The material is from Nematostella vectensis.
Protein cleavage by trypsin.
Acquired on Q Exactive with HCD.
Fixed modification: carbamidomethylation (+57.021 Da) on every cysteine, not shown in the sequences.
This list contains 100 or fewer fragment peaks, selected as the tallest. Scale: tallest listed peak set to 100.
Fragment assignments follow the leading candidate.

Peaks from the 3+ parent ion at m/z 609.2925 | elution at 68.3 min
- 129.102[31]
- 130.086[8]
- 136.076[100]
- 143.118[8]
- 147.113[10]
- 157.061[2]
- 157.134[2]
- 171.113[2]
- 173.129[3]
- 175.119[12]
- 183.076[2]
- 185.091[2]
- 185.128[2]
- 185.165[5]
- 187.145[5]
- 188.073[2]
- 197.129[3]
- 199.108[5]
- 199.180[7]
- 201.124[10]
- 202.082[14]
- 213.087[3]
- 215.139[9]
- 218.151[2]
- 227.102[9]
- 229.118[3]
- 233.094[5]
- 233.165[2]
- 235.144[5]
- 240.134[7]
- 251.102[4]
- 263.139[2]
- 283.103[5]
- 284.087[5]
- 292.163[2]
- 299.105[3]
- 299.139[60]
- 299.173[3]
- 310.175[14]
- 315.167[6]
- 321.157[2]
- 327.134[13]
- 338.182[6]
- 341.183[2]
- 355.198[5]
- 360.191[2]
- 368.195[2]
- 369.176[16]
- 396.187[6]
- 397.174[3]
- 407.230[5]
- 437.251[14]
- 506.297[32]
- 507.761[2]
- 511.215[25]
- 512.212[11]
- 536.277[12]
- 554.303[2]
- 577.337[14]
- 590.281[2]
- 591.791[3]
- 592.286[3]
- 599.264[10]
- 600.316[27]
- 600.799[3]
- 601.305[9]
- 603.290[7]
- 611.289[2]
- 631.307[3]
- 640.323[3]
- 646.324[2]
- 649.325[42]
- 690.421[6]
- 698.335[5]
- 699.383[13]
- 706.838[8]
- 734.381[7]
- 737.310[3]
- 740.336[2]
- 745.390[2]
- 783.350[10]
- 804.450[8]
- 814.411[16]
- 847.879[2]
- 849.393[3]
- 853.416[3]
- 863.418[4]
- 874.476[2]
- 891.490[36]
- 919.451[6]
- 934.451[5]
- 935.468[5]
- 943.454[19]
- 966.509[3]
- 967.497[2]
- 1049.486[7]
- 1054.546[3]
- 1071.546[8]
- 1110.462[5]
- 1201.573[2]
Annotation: 136.076: Y immonium, 175.119: y1, 185.091: int(DP-CO), 199.108: int(PE-CO), 201.124: int(DI-CO), 213.087: int(DP), 227.102: int(PE), 229.118: int(DI), 235.144: int(VY-CO), 263.139: int(VY), 283.103: b3-H2O, 284.087: b3-NH3, 321.157: y2-NH3, 338.182: y2, 355.198: int(PEK), 396.187: b4-H2O, 397.174: b4-NH3, 437.251: y3, 511.215: b5-H2O, 536.277: y8++, 591.791: y9-H2O++, 592.286: y9-NH3++, 599.264: int(PEKED), 600.316: y4, 600.799: y9++, 603.290: prec-H2O+++, 640.323: y10-H2O++, 649.325: y10++, 698.335: int(PEKEDV), 699.383: y5, 706.838: y11++, 737.310: b7-H2O, 814.411: y6, 943.454: y7, 1071.546: y8, 1110.462: b10-NH3
Shortlist: {"QGDIDPEKEDVYVYR": 0.99}
Molecular formula: C80H120N20O29
Backbone bonds with an ion: 11 of 14
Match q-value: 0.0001
Measured neutral mass: 1824.856 Da